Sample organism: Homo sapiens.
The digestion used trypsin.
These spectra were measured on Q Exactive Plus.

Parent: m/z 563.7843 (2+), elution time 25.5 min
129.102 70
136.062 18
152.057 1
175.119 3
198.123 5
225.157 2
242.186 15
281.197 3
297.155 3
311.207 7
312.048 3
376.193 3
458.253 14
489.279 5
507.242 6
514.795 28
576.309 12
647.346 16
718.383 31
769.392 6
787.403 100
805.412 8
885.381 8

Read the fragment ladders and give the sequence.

With a charge of 2+, the precursor at m/z 563.7843 amounts to 1125.554 Da as a neutral molecule.

Reading from the C-terminal end, the y series starts at water plus a proton (19.018):
y1 175.119: +156.101 = R
y3 376.193: +201.074 = maybe N + S; order not shown
y4 489.279: +113.086 = L/I
y5 576.309: +87.030 = S
y6 647.346: +71.037 = A
y7 718.383: +71.037 = A
y8 885.381: +166.998 = S(+79.97)
Delta (MH+ - last y): 241.18 = maybe K + L/I; order not shown

These steps get as far as [gap 241.18]S[Phospho]AASL[gap 201.074]R, leaving the gaps open. Read L as L or I.

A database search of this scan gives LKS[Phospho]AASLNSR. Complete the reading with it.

241.18 Da is LK, whose residues add up to 241.179.
201.074 Da is NS, whose residues add up to 201.075.
Whole peptide: calculated 1125.554 Da, measured 1125.554.

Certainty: 0.99
Assigned peaks: y1 at 175.119 | b2-NH3 at 225.157 | b2 at 242.186 | b3-H3PO4 at 311.207 | y3 at 376.193 | y9-H3PO4^2 at 458.253 | y4 at 489.279 | y9^2 at 507.242 | p-H3PO4^2 at 514.795 | y5 at 576.309 | y6 at 647.346 | y7 at 718.383 | y8-H3PO4 at 787.403 | y8 at 885.381